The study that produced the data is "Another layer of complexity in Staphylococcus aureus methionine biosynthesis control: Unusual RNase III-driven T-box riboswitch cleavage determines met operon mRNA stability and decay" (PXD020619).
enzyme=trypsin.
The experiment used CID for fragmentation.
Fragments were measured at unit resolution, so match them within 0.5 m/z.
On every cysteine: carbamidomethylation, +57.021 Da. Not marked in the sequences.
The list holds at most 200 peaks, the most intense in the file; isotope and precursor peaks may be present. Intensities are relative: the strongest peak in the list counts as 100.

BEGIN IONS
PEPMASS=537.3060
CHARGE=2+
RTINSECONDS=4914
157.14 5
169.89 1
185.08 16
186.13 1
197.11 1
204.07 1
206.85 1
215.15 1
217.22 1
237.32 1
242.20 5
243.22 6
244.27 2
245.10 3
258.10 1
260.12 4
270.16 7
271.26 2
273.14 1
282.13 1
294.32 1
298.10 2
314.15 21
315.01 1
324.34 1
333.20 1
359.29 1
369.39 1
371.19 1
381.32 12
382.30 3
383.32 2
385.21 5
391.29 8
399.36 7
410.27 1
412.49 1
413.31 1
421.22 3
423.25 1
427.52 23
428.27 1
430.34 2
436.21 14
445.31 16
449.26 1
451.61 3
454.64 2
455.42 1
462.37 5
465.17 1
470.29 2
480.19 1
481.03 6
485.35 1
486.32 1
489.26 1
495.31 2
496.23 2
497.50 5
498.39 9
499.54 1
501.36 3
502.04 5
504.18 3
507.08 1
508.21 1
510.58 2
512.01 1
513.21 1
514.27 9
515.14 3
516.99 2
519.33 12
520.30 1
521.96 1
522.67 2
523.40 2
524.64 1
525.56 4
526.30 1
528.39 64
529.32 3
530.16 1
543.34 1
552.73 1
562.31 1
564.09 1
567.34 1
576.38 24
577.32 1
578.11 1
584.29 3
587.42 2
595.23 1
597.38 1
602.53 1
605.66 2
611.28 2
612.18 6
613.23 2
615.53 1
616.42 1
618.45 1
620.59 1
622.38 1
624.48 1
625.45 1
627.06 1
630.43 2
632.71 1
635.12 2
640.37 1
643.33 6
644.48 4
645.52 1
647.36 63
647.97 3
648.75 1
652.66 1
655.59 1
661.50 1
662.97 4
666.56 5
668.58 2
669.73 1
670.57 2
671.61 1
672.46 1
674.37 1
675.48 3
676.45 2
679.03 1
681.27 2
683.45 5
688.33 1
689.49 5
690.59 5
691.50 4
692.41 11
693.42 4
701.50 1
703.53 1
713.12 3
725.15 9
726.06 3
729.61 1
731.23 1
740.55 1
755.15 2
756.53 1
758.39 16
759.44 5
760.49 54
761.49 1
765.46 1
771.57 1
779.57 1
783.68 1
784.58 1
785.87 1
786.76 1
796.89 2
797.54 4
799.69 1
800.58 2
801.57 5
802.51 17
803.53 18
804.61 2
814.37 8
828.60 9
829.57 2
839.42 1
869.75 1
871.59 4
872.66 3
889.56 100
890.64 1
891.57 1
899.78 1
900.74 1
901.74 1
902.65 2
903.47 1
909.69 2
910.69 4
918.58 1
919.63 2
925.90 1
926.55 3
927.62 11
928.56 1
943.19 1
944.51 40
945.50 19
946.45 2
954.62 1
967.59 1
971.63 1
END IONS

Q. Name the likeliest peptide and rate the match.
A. AIEIANAMLK [0.99]

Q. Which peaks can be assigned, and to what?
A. y2 = 260.12, y3 = 391.29, y4 = 462.37, y5 = 576.38, y6 = 647.36, y7 = 760.49, y8 = 889.56, b2 = 185.08, b3 = 314.15, b4 = 427.52, b5 = 498.39, b7 = 683.45, b8 = 814.37, b9 = 927.62, y2-H2O = 242.20, y2-NH3 = 243.22, y6-NH3 = 630.43, y8-H2O = 871.59, b8-NH3 = 797.54, a2 = 157.14, a4 = 399.36, y4-NH3 or y8²⁺ = 445.31, p-H2O²⁺ = 528.39, b5 isotope = 499.54, y5 isotope = 577.32, y7 isotope = 761.49, y8-H2O isotope = 872.66, y8 isotope = 890.64, b9 isotope = 928.56

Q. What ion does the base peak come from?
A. m/z 889.56, ion y8, the last 8 residues (EIANAMLK), charge 1+.